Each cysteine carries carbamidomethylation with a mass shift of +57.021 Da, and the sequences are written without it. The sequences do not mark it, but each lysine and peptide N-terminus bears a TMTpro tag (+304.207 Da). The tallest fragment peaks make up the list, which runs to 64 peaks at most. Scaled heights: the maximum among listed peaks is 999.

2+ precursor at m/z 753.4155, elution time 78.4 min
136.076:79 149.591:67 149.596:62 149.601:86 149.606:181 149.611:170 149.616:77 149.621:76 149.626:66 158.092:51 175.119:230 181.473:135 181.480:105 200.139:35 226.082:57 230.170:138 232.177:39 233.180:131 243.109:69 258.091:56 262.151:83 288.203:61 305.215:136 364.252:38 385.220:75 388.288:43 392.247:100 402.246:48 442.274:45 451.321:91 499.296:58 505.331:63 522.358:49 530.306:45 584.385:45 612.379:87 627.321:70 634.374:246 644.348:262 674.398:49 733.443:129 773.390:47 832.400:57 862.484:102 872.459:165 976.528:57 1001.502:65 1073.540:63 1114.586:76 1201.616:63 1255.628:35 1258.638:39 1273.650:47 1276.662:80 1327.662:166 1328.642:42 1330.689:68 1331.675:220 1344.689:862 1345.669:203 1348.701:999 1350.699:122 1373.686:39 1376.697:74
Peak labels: y1 at 175.119, y2 at 288.203, y3 at 402.246, y4 at 530.306, y5 at 644.348, y6 at 773.390, y7 at 872.459, y8 at 1001.502, y9 at 1114.586, b1 at 392.247, b2 at 505.331, b3 at 634.374, b4 at 733.443, b5 at 862.484, b6 at 976.528, y1-NH3 at 158.092, y3-NH3 at 385.220, y5-NH3 at 627.321, a1 at 364.252, whole tag at 305.215
Putative peptide: SLEVENQNLR 99%
Chemical formula: C57[13C]7H109N17[15N]2O22
Monoisotopic mass: 1504.8170 Da
Error: -0.4 ppm
Explained intensity: 28%
Protein match: Elongation factor 1-delta (Eef1d, P57776)
Residues: 86-95
Measured neutral mass: 1504.816 Da

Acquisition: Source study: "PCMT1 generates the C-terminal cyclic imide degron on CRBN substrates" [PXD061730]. The study covers Homo sapiens and Mus musculus. Sample details: run type: fraction series; material: hippocampus; tmt channels: wild type and Crbn knockout mice (4 each); fraction: 14. The proteins underwent trypsin digestion. Instrument used: Orbitrap Eclipse. Fragmentation used: HCD.